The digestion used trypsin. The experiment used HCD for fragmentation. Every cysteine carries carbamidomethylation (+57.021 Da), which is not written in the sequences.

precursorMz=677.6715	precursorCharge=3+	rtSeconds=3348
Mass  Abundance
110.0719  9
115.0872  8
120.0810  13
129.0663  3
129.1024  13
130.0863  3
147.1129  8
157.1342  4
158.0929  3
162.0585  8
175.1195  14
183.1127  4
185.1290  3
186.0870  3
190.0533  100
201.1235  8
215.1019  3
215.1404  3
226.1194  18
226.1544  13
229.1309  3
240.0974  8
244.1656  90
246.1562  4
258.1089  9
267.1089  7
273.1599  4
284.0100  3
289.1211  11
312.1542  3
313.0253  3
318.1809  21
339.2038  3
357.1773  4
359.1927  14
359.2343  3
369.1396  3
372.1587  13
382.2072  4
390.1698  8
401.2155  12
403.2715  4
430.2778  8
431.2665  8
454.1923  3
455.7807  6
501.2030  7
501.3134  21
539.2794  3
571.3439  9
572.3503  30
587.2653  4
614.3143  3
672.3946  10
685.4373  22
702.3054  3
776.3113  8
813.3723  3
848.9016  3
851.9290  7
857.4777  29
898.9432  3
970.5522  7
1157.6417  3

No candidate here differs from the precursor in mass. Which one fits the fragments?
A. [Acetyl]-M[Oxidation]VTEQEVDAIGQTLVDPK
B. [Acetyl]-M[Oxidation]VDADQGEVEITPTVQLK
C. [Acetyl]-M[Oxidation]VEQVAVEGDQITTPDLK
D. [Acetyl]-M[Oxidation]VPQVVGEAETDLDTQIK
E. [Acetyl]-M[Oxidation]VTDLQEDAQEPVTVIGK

The answer is [Acetyl]-M[Oxidation]VTEQEVDAIGQTLVDPK, option A. In terms of matched b and y ions, the counts are 11 for A, 5 for B, 3 for C, 3 for D and 5 for E.

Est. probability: 0.99
Identified fragments:
147.1129 → y1
244.1656 → y2
359.1927 → y3
571.3439 → y5
672.3946 → y6
857.4777 → y8
970.5522 → y9
190.0533 → b1
289.1211 → b2
390.1698 → b3
776.3113 → b6
129.1024 → y1-H2O
130.0863 → y1-NH3
226.1544 → y2-H2O
372.1587 → b3-H2O
501.2030 → b4-H2O
162.0585 → a1
157.1342 → internal-AI-CO
158.0929 → internal-GQ-CO
183.1127 → internal-VT-H2O
185.1290 → internal-AI
186.0870 → internal-GQ
201.1235 → internal-VT
215.1019 → internal-VD
215.1404 → internal-TL
240.0974 → internal-EQ-H2O
258.1089 → internal-EQ
312.1542 → internal-VDP
357.1773 → internal-QEV